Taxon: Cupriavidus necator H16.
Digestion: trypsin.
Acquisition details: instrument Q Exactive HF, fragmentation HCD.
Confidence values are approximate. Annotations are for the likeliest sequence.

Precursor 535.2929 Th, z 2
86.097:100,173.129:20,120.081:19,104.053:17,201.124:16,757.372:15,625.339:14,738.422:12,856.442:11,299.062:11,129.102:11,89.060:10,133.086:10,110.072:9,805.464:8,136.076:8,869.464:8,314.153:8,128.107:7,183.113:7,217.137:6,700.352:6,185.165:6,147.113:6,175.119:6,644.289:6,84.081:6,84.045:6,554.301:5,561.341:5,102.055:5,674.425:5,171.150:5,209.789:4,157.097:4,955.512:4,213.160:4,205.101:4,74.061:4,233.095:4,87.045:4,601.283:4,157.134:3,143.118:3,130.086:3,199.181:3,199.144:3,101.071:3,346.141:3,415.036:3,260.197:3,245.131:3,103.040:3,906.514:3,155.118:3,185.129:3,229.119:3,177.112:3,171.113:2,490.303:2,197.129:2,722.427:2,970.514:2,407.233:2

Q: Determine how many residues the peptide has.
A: 9 amino acid residues.

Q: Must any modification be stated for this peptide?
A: Yes, the peptide bears oxidation on M7.

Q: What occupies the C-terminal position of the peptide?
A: The residue is lysine (K).

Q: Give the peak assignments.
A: 147.113 y1 +K, 260.197 y2 +I, 407.233 y3 +M(+15.99), 554.301 y4 +F, 625.339 y5 +A, 738.422 y6 +L, 869.464 y7 +M, 970.514 y8 +T, 201.124 b2 +VT, 129.102 y1-H2O, 130.086 y1-NH3, 490.303 y4-CH4SO, 561.341 y5-CH4SO, 674.425 y6-CH4SO, 805.464 y7-CH4SO, 906.514 y8-CH4SO, 183.113 b2-H2O, 314.153 b3-H2O, 173.129 a2, 157.134 internal LA-CO, 185.129 internal LA, 205.101 internal TM-CO, 217.137 internal ML-CO, 233.095 internal TM, 245.131 internal ML, 74.061 immonium T, 84.081 immonium K-NH3, 86.097 immonium L/I, 104.053 immonium M, 120.081 immonium F

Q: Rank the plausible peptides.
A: VTMLAFM(+15.99)IK, 0.99